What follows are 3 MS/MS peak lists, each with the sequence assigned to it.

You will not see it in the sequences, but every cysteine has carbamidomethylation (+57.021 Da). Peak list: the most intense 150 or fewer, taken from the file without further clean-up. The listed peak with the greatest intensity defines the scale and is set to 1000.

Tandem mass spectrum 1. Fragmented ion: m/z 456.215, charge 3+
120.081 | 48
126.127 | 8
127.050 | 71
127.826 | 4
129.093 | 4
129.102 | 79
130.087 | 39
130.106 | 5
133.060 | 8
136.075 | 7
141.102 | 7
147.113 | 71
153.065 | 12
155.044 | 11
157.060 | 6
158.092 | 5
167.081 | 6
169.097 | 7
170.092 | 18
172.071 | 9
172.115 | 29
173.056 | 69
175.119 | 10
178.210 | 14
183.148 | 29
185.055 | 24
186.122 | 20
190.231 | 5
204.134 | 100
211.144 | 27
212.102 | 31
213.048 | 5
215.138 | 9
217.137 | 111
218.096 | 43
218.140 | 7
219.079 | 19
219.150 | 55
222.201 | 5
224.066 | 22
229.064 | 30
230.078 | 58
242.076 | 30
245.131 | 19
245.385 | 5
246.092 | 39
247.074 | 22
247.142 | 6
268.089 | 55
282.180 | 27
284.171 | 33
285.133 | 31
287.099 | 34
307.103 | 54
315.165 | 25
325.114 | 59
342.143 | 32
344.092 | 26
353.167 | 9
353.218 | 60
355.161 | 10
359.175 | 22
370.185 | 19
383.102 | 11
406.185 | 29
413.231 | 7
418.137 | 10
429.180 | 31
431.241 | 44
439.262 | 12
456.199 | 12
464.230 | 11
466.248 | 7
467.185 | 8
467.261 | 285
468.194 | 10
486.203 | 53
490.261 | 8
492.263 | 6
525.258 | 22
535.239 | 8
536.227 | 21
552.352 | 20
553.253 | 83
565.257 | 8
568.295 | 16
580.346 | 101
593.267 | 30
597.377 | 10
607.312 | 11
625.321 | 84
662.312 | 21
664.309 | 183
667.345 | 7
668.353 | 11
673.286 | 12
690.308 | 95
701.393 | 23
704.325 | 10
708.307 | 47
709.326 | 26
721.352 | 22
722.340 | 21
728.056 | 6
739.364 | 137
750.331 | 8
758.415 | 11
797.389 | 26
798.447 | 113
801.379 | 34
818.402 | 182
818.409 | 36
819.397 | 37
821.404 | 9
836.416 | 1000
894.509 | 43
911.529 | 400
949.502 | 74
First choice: GN[+0.9840]NMIPNGHFHK, 90% or GNN[+0.9840]MIPNGHFHK, 5%
Calculated mass: 1365.6248 Da
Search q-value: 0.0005
Fragment matches for the first candidate:
* 120.081 = immonium F
* 129.102 = y1-H2O
* 130.087 = y1-NH3
* 130.106 = y1-H2O M+1
* 147.113 = y1
* 155.044 = b2-H2O
* 173.056 = b2
* 284.171 = y2
* 287.099 = b3
* 359.175 = internal NMI
* 370.185 = y6++
* 406.185 = internal PNGH
* 413.231 = y3-H2O
* 418.137 = b4
* 431.241 = y3
* 456.199 = internal NGHF
* 553.253 = internal PNGHF
* 568.295 = y4
* 625.321 = y5
* 690.308 = internal PNGHFH
* 722.340 = y6-NH3
* 739.364 = y6
* 836.416 = y7
* 949.502 = y8

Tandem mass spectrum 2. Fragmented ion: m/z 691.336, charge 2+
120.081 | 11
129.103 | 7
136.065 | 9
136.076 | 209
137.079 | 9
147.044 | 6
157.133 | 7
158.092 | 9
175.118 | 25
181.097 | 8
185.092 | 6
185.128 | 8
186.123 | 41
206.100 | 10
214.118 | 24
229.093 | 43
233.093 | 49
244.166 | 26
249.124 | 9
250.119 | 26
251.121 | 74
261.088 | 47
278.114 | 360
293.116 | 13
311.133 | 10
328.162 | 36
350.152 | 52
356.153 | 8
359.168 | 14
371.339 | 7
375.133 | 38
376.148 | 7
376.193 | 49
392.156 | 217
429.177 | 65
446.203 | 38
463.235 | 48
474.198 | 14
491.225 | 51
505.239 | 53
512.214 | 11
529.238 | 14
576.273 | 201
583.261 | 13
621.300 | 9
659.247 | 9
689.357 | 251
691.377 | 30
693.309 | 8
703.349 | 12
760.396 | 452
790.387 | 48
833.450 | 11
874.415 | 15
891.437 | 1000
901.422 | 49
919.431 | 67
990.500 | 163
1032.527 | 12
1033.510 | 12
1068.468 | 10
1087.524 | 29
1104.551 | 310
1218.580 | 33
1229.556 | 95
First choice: YNNVMALAENSR, 90%
Calculated mass: 1380.6456 Da
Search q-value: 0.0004
Species: Trichoplusia ni
Fragment matches:
* 136.076 = immonium Y
* 137.079 = immonium Y M+1
* 157.133 = internal AL-CO
* 158.092 = y1-NH3
* 175.118 = y1
* 185.128 = internal AL
* 186.123 = internal NV-CO
* 214.118 = internal NV
* 229.093 = internal NN
* 250.119 = a2
* 261.088 = b2-NH3
* 278.114 = b2
* 328.162 = internal NNV
* 359.168 = y3-NH3
* 375.133 = b3-NH3
* 376.193 = y3
* 392.156 = b3
* 474.198 = b4-NH3
* 491.225 = b4
* 505.239 = y4
* 576.273 = y5
* 689.357 = y6
* 693.309 = b6
* 760.396 = y7
* 874.415 = y8-NH3
* 891.437 = y8
* 990.500 = y9
* 1087.524 = y10-NH3
* 1104.551 = y10
* 1218.580 = y11

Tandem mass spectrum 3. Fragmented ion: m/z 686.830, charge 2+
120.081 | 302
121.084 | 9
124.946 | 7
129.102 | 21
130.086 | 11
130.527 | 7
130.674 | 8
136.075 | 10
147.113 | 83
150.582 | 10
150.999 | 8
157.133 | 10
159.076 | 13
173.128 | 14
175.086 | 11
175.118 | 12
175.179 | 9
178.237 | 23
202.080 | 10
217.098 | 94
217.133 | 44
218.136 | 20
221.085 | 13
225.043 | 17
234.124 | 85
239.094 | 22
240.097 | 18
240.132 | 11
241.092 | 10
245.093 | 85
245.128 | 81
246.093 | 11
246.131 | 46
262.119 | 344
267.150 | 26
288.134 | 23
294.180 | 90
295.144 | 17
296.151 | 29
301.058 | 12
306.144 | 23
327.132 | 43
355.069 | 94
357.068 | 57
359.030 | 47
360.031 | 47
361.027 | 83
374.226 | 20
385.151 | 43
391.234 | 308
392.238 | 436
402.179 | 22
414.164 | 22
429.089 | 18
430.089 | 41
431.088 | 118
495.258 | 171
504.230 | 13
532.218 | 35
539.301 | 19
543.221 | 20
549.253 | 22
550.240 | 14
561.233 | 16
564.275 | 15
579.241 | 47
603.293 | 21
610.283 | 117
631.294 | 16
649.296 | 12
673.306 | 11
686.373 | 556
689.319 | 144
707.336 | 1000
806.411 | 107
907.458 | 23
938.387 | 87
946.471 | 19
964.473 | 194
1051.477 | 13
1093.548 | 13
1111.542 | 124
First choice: FNFGTVPN[+0.9840]NSFK, 98%
Calculated mass: 1371.6459 Da
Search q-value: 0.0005
Species: Trichoplusia ni
Fragment matches:
* 120.081 = immonium F
* 121.084 = immonium F M+1
* 129.102 = y1-H2O
* 130.086 = y1-NH3
* 147.113 = y1
* 159.076 = internal GT
* 202.080 = internal NS
* 234.124 = a2
* 245.093 = b2-NH3
* 262.119 = b2
* 288.134 = internal FGT-H2O
* 294.180 = y2
* 306.144 = internal FGT
* 327.132 = internal PN[+0.9840]N
* 414.164 = internal PN[+0.9840]NS
* 495.258 = y4
* 561.233 = internal PN[+0.9840]NSF
* 610.283 = y5
* 649.296 = b6-NH3
* 689.319 = y6-H2O
* 707.336 = y6
* 806.411 = y7
* 907.458 = y8
* 946.471 = y9-H2O
* 964.473 = y9
* 1111.542 = y10

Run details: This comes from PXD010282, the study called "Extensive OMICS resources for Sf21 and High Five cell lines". Organisms in this study: Spodoptera frugiperda and Trichoplusia ni. Enzymatic digestion was performed using trypsin. Peaks come from MaxQuant's processed lists, in which most multiply charged fragments are given as 1+.